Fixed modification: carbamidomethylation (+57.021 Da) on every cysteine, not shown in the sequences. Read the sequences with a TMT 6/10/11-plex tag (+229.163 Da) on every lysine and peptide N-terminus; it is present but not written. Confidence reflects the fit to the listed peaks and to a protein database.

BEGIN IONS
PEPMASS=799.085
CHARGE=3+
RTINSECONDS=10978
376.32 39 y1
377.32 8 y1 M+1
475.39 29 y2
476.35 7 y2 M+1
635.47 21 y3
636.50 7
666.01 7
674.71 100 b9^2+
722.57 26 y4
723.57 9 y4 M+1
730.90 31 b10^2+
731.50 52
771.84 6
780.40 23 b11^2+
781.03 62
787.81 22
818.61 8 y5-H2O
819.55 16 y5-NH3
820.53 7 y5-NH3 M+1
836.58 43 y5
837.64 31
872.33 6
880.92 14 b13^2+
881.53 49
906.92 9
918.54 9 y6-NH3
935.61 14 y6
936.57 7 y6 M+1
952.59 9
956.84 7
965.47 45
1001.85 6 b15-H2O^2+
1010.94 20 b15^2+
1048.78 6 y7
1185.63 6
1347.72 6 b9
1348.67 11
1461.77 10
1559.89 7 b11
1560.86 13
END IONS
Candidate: ISFSDYQNYLVNSCVK [fairly confident]
Modified residues: only the fixed ones; Theoretical neutral mass: 2394.2295 Da; Share of listed intensity explained: 56%; Bond coverage: 7 of 15; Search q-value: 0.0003; Source protein: RAS guanyl-releasing protein 1 (RASGRP1, O95267); Position in protein: 224-239; Species: Homo sapiens; Measured neutral mass: 2394.233 Da; Order not shown by the fragments: I1-Y9

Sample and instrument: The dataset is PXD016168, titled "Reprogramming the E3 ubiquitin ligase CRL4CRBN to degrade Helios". Organism(s): Homo sapiens. Digested with trypsin. How were the spectra acquired? On Orbitrap Fusion Lumos, using CID. Fragments were measured at unit resolution, so match them within 0.5 m/z.